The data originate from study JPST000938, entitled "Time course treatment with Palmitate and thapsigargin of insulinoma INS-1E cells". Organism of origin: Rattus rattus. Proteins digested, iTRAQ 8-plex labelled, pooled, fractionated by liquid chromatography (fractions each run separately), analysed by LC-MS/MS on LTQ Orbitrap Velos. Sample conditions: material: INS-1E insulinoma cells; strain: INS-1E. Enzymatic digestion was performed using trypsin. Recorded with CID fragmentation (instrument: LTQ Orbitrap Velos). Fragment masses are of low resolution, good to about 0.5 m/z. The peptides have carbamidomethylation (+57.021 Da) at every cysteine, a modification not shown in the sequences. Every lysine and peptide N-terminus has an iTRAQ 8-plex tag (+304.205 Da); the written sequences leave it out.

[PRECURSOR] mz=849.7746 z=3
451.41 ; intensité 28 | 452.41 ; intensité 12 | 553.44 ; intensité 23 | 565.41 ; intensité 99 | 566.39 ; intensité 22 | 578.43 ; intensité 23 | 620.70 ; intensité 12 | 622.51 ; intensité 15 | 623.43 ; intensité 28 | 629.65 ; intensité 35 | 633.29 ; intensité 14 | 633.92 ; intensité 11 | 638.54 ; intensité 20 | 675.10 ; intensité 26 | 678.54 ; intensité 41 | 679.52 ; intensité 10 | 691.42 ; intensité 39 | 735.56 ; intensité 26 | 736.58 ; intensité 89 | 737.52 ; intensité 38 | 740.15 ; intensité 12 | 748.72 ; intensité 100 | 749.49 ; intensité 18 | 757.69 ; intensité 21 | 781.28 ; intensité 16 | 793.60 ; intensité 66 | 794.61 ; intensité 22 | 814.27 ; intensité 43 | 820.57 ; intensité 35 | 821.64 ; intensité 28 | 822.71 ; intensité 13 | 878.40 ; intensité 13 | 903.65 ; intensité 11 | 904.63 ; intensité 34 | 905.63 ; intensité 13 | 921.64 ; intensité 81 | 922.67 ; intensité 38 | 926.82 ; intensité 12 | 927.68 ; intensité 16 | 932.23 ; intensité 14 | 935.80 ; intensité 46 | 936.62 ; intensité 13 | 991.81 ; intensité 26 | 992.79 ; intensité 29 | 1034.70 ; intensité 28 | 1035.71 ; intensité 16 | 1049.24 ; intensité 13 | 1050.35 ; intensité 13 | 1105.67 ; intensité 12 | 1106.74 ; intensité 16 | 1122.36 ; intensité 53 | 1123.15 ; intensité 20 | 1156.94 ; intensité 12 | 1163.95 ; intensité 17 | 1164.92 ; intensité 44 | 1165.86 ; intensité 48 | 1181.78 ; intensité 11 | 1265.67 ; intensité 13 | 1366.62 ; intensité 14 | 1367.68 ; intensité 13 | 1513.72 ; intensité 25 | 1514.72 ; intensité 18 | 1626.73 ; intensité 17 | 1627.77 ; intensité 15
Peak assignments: [(451.41, "y1 +K"), (565.41, "y2 +N"), (678.54, "y3 +I"), (793.60, "y4 +D"), (921.64, "y5 +Q"), (1034.70, "y6 +I"), (1181.78, "y7 +F"), (578.43, "b2 +CI"), (691.42, "b3 +L"), (820.57, "b4 +E"), (1105.67, "b7 +GNN"), (1265.67, "b8 +C"), (1366.62, "b9 +T"), (1513.72, "b10 +F"), (757.69, "b10++"), (814.27, "b11++ +I"), (935.80, "b13++ +QD"), (1049.24, "b15++ +IN"), (903.65, "y5-H2O"), (904.63, "y5-NH3"), (675.10, "b9-H2O++"), (748.72, "b10-H2O++"), (452.41, "y1 M+1"), (566.39, "y2 M+1"), (679.52, "y3 M+1"), (794.61, "y4 M+1"), (905.63, "y5-NH3 M+1"), (922.67, "y5 M+1"), (1035.71, "y6 M+1"), (1367.68, "b9 M+1"), (1514.72, "b10 M+1")]
Likeliest peptide: CILEGNNCTFIQDINK, 99%
Calculated mass: 2546.3083 Da
Error: -2.5 ppm
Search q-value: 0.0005
Observed mass: 2546.302 Da
Order not shown by the fragments: C1-I2, G5-N7